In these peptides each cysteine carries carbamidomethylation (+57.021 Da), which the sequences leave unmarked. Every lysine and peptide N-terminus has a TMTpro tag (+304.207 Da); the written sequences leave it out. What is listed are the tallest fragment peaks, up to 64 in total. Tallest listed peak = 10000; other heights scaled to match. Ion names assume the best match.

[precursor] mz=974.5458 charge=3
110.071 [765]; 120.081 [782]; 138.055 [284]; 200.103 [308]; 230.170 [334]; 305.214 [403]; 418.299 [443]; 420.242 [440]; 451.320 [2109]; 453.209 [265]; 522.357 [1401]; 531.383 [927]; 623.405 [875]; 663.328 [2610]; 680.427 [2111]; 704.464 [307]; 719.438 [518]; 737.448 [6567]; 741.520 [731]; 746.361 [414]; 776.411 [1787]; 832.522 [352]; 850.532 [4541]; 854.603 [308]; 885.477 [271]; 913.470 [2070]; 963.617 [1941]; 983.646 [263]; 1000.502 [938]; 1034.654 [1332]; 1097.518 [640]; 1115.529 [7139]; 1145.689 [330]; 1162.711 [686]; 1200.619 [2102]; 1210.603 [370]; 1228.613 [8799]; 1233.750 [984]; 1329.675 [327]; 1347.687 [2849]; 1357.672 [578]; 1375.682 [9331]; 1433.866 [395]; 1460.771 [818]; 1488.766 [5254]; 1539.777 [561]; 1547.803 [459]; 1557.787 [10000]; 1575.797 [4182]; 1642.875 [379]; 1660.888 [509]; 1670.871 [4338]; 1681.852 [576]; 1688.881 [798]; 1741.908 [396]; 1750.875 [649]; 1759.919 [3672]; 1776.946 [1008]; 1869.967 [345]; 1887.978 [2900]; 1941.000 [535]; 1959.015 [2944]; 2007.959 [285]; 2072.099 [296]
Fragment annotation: 1557.787 b12-H2O, 1375.682 b10, 1228.613 b9, 1115.529 b8, 737.448 y5, 1488.766 b11, 850.532 y6, 1670.871 b13-H2O, 1575.797 b12, 1759.919 b14, 1959.015 b16, 1887.978 b15, 1347.687 a10, 663.328 b4, 680.427 y4, 451.320 y1, 1200.619 a9, 913.470 b6, 963.617 y7, 776.411 b5, 522.357 y2, 1034.654 y8, 1233.750 y10, 1000.502 b7, 623.405 y3, 1460.771 a11, 1688.881 b13, 120.081 imm F, 110.071 imm H, 1162.711 y9, 1097.518 b8-H2O, 1357.672 b10-H2O, 1941.000 b16-H2O, 719.438 y5-H2O, 1660.888 a13, 1547.803 a12, 420.242 b1, 305.214 cleaved tag, 1741.908 b14-H2O, 1433.866 y12, 1210.603 b9-H2O, 832.522 y6-H2O, 1869.967 b15-H2O, 1145.689 y9-NH3, 200.103 internal AQ, 2072.099 b17, 885.477 a6, 453.209 internal DIHS
Candidates, best first:
1. DGADIHSDLFISIAQAILGGTAK - high
Formula: C118[13C]14H215N29[15N]4O40
Precursor mass error: +0.0 ppm
Backbone bonds with an ion: 20 of 22
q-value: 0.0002
Observed mass: 2920.616 Da
Stretches of unproven order: G2-D4

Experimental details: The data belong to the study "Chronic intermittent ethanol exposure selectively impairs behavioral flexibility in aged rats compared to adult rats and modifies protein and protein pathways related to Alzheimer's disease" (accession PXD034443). Sample: Rattus norvegicus. Sample details: material: hippocampus; time: aged (70 weeks old at start); tmt mix: ethanol gavage and water gavage rats; fraction: 20. Protease for the digest: trypsin. Instrument | Q Exactive HF.